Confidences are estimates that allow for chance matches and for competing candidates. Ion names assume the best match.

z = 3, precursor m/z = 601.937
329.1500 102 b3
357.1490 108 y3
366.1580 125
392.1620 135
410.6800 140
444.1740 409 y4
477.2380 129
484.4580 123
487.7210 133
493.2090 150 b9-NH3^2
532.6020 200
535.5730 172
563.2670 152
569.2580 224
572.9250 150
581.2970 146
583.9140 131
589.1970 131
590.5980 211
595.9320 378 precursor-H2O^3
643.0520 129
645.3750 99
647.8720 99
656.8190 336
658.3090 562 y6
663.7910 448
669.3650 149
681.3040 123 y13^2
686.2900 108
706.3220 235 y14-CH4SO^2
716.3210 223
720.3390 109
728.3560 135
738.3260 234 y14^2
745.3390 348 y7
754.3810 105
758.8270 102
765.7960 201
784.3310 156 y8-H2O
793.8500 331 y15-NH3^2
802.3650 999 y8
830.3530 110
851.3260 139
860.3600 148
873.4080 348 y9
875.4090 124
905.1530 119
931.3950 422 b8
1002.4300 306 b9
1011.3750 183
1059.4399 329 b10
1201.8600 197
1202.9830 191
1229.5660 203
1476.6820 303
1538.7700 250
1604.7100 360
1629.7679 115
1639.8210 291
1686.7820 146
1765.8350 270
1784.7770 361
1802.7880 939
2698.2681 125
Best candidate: AEQNRM[+15.9949]GQAGSTISNSH [99%]
Modifications: oxidation on M6
Chemical formula: C69H114N26O29S
Share of listed intensity explained: 38%
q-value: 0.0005
Organism: Rattus norvegicus

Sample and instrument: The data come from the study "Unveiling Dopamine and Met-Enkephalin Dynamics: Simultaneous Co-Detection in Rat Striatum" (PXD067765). Organism of origin: Rattus norvegicus. Fast-scan cyclic voltammetry at carbon microelectrodes was used to co-detect dopamine and met-enkephalin release in rat striatal slices under electrical stimulation of varying parameters. Peptides released from slices were captured on C18 microbeads and analysed by mass spectrometry to validate the enkephalin signals. These are peptides measured without any protease digest. Source instrument: timsTOF Pro 2.